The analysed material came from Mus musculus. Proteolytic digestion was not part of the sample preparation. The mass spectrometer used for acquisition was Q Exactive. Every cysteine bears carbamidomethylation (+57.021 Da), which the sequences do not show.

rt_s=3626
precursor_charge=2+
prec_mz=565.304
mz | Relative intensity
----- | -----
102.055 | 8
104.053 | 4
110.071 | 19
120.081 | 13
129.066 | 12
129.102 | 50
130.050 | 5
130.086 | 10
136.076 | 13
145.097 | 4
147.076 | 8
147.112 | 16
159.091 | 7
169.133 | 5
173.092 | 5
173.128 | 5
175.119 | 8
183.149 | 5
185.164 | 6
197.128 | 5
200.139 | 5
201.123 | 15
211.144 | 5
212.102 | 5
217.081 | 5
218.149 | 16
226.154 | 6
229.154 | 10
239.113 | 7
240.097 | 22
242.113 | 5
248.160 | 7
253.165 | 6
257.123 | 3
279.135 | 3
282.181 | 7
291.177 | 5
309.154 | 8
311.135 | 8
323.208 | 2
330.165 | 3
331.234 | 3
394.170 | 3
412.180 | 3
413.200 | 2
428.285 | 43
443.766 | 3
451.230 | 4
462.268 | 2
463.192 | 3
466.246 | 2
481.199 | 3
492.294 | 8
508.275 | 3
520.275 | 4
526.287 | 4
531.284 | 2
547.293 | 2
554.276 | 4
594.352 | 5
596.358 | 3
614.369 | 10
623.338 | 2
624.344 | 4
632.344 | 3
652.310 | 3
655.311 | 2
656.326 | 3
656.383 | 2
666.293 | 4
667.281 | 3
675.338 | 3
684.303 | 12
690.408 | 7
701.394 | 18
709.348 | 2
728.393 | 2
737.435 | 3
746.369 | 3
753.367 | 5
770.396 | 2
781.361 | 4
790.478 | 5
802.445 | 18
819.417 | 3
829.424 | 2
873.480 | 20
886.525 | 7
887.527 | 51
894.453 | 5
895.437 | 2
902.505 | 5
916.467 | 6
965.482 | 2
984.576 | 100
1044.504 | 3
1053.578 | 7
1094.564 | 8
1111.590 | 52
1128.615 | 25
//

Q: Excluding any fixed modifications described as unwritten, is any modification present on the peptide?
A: The answer is no.

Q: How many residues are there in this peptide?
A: 10 amino acid residues.

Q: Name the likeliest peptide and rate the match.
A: QQATSWPLAK 99%

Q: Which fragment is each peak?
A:
mz,ion
129.102,y1-H2O
428.285,y4
240.097,b2-NH3
873.480,y8
701.394,y6
802.445,y7
147.112,y1
218.149,y2
201.123,y2-NH3
684.303,b6-H2O
614.369,y5
130.086,y1-NH3
311.135,b3-NH3
159.091,immonium W
239.113,b2-H2O
282.181,int PLA
894.453,b8-H2O
200.139,y2-H2O
781.361,b7-H2O
412.180,b4-NH3
257.123,b2
331.234,y3
965.482,b9-H2O
895.437,b8-NH3

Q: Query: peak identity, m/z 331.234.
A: Identity of m/z 331.234: y3 - the last 3 residues (LAK), charge 1+.

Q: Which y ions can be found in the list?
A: y1, y2, y3, y4, y5, y6, y7 and y8.

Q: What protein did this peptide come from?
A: BPI fold-containing family A member 2 (Bpifa2, P07743), residues 54 to 63.

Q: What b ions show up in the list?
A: b2.